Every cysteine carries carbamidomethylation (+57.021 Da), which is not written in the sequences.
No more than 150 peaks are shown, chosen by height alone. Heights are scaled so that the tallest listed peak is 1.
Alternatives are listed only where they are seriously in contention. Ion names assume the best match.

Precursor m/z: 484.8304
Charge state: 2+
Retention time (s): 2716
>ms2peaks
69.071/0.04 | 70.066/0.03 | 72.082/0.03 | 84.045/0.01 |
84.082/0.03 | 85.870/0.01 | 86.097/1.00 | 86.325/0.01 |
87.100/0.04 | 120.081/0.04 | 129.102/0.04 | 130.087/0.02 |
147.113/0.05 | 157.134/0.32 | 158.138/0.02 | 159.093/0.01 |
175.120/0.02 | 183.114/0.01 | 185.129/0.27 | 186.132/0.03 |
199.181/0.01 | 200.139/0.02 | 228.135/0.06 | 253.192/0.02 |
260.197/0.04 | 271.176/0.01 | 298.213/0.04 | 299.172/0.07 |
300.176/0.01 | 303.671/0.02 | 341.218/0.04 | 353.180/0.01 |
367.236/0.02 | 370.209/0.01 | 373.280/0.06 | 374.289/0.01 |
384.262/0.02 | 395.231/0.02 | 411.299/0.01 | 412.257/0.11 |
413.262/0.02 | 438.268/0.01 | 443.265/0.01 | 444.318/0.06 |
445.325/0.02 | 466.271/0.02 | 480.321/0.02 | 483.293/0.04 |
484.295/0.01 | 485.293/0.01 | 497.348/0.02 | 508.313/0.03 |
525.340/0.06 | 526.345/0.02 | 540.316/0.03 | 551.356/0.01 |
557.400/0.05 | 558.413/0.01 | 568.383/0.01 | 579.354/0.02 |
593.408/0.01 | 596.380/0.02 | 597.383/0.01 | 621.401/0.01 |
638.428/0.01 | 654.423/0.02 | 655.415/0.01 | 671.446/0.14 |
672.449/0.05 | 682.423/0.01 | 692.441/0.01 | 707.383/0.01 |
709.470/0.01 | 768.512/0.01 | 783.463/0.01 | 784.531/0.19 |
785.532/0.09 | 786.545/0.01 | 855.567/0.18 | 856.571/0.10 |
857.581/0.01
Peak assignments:
- 147.11: y1+ +K
- 260.20: y2+ +L
- 373.28: y3+ +L
- 444.32: y4+ +A
- 557.40: y5+ +L
- 671.45: y6+ +N
- 784.53: y7+ +L
- 855.57: y8+ +A
- 185.13: b2+ +IA
- 298.21: b3+ +L
- 412.26: b4+ +N
- 525.34: b5+ +L
- 596.38: b6+ +A
- 129.10: y1-H2O+
- 130.09: y1-NH3+
- 654.42: y6-NH3+
- 395.23: b4-NH3+
- 508.31: b5-NH3+
- 579.35: b6-NH3+
- 692.44: b7-NH3+
- 157.13: a2+
- 384.26: a4+
- 497.35: a5+
- 568.38: a6+
- 200.14: internal LN-CO
- 228.14: internal LN
- 299.17: internal ALN
- 341.22: internal LNL
- 411.30: internal LALL
- 84.08: immonium K-NH3
- 86.10: immonium L/I
- 87.10: immonium L/I M+1
- 158.14: a2+ M+1
- 186.13: b2+ M+1
- 300.18: internal ALN M+1
- 413.26: b4+ M+1
- 445.33: y4+ M+1
- 526.35: b5+ M+1
- 597.38: b6+ M+1
- 672.45: y6+ M+1
- 785.53: y7+ M+1
- 856.57: y8+ M+1
- 857.58: y8+ M+2
Suggested sequence: IALNLALLK 99%
Modifications: none; Chemical formula: C46H85N11O11; Monoisotopic mass: 967.6430 Da; Error: +3.3 ppm; Matched intensity: 88%; Bonds covered: 8 of 8; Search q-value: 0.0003

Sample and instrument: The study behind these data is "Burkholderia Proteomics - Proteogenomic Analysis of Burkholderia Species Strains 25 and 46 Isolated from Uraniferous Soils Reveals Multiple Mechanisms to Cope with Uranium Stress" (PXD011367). The biological source of the sample is Burkholderia sp. H5.7(2011). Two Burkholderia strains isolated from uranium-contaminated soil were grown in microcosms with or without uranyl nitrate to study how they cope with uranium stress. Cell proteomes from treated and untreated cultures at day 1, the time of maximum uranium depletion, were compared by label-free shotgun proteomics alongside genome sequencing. Sample conditions: strain: SRS-46; genome: SAMN08567954; material: cells; treatment: untreated (no uranium); dose: 0 µM uranium; time: 1 day; medium: 4 M medium with 0.04% yeast extract. Proteins were cut into peptides with trypsin. The instrument in this experiment was Q Exactive.